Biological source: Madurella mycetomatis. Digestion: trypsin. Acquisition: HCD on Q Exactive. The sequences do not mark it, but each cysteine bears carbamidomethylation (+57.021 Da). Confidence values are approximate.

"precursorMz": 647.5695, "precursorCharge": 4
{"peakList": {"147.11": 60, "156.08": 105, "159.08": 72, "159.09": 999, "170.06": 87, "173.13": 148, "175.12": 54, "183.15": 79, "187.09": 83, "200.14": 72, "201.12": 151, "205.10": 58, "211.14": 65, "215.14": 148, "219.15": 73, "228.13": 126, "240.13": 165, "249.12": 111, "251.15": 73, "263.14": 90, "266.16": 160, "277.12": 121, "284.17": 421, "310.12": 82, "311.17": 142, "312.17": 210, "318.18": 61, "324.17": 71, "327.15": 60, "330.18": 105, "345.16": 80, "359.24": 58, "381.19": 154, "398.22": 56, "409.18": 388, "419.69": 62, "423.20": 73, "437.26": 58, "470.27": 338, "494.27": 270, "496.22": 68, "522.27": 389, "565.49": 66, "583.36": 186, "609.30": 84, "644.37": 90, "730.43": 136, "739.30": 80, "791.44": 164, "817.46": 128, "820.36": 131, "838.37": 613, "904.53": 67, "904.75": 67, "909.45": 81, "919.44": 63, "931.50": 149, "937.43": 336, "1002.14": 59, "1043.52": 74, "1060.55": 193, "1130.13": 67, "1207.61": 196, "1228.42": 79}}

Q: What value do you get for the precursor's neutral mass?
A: The calculation (m/z − 1.00728) × 4 returns 2586.249 Da.

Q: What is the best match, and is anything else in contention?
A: VGDHISGGDVWGTVFENSFISVHK - 0.99

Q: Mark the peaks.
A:
  159.09 immonium W
  838.37 b9
  284.17 y2
  522.27 b5
  409.18 b4
  470.27 y4
  937.43 b10
  494.27 a5
  1207.61 y10
  1060.55 y9
  583.36 y5
  266.16 y2-H2O
  381.19 a4
  201.12 internal-IS
  931.50 y8
  173.13 internal-IS-CO
  311.17 y8(3+)
  730.43 y6
  820.36 b9-H2O
  817.46 y7
  277.12 internal-FE
  249.12 internal-FE-CO
  609.30 b6
  310.12 internal-GDH
  345.16 internal-WGT
  1043.52 y9-NH3
  251.15 internal-HI
  423.20 internal-GDHI
  159.08 internal-GT
  324.17 internal-SVH
  919.44 b10-H2O
  419.69 b9(2+)
  147.11 y1
  327.15 internal-WGT-H2O
  205.10 b4(2+)

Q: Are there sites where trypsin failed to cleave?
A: The peptide contains none.